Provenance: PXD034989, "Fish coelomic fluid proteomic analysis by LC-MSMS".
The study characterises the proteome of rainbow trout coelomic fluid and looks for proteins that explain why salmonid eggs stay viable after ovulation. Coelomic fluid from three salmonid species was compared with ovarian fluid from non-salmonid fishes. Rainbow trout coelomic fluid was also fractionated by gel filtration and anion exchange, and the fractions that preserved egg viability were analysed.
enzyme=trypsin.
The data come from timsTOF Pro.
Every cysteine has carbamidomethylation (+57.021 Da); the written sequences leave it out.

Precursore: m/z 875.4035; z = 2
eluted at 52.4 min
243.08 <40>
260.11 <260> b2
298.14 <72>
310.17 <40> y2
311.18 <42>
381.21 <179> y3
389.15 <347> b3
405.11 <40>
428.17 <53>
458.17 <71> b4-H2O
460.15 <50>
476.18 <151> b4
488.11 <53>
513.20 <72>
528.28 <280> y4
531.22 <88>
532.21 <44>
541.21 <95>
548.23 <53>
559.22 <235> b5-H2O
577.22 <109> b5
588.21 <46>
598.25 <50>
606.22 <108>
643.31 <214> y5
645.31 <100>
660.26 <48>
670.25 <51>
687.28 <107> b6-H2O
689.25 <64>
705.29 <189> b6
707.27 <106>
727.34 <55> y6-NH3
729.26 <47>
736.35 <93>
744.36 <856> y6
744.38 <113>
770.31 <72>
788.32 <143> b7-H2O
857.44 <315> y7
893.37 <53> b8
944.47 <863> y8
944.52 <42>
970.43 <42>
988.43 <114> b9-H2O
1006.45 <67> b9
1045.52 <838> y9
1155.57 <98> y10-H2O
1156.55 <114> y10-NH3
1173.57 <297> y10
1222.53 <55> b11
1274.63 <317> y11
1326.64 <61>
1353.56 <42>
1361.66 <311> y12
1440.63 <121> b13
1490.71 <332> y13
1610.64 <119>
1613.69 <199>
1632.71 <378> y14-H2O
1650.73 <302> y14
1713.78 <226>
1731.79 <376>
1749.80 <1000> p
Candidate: VCESTQTSITDFAYK
P(correct): 0.99
Runners-up: none
Modifications: only the fixed ones
Monoisotopic mass: 1748.7927 Da
Mass error: -0.2 ppm
Cleavages seen: 13 of 14
Protein: NTR domain-containing protein (LOC116065087, A0A8D0A7E9)
Protein positions: 1447-1461
Observed mass: 1748.792 Da
Stretches of unproven order: Y14-K15